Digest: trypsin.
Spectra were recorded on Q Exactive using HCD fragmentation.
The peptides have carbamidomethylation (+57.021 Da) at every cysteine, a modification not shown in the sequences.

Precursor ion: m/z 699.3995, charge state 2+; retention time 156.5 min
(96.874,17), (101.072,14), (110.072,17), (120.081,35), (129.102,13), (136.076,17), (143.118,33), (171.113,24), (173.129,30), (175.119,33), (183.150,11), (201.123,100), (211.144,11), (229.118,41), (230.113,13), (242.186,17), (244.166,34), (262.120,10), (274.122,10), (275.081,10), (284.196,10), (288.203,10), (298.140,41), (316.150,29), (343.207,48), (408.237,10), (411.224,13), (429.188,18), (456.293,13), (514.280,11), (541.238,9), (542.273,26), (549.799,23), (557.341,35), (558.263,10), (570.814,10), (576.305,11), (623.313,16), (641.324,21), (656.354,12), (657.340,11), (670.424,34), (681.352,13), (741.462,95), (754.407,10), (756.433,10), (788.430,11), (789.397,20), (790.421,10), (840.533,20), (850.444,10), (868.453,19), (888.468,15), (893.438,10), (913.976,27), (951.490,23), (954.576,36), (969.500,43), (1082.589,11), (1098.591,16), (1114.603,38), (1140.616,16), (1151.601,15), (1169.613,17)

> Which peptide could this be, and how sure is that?
* VAICNVALTIPAR (0.99)

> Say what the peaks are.
* 175.119 = y1
* 343.207 = y3
* 456.293 = y4
* 557.341 = y5
* 670.424 = y6
* 741.462 = y7
* 840.533 = y8
* 954.576 = y9
* 1114.603 = y10
* 171.113 = b2
* 284.196 = b3
* 657.340 = b6
* 541.238 = b5-NH3
* 143.118 = a2

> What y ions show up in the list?
y1, y3, y4, y5, y6, y7, y8, y9 and y10.

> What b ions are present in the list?
b2, b3 and b6.